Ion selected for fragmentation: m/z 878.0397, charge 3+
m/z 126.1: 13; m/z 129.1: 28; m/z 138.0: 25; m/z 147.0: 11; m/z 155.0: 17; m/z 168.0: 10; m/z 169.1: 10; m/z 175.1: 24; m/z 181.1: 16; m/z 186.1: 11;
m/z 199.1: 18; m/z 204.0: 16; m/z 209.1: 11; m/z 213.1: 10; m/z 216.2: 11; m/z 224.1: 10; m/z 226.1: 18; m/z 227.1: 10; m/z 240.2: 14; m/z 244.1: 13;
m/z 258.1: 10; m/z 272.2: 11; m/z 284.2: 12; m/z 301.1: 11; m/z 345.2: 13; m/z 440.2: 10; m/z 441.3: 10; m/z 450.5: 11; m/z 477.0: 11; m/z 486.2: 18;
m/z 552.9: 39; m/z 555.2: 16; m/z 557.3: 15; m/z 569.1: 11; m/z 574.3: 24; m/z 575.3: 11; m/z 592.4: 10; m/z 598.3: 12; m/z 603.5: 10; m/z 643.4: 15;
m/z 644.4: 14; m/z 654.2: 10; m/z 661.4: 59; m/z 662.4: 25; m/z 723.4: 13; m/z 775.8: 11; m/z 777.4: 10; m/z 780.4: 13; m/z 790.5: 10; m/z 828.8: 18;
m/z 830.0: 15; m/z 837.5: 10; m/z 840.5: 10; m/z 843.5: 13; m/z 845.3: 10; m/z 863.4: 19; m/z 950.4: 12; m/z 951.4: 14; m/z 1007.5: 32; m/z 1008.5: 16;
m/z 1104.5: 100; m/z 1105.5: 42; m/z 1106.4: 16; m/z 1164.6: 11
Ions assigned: {"175.1": "y1 +R", "574.3": "y5", "661.4": "y6 +S", "863.4": "y8 +SD", "950.4": "y9 +S", "1007.5": "y10 +G", "1104.5": "y11 +P", "552.9": "y11 2+", "603.5": "y12 2+ +T", "216.2": "b2 +SK", "345.2": "b3 +E", "951.4": "b9", "557.3": "y5-NH3", "643.4": "y6-H2O", "199.1": "b2-NH3", "598.3": "b6-H3PO4", "575.3": "y5 13C", "662.4": "y6 13C", "1008.5": "y10 13C", "1105.5": "y11 13C"}
Proposed peptide: SKEPSS[Phospho]PGTDDVFTPGSSDSPSSQR
Estimated confidence: 0.65
Competing matches: SKEPS[Phospho]SPGTDDVFTPGSSDSPSSQR, 0.25; SKEPSSPGT[Phospho]DDVFTPGSSDSPSSQR, 0.05
Organism: Mus musculus; Neutral mass: 2631.097 Da

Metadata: Sample organism: Mus musculus. What were the spectra measured on? Orbitrap Fusion Lumos. Fragment tolerance: 0.5 m/z.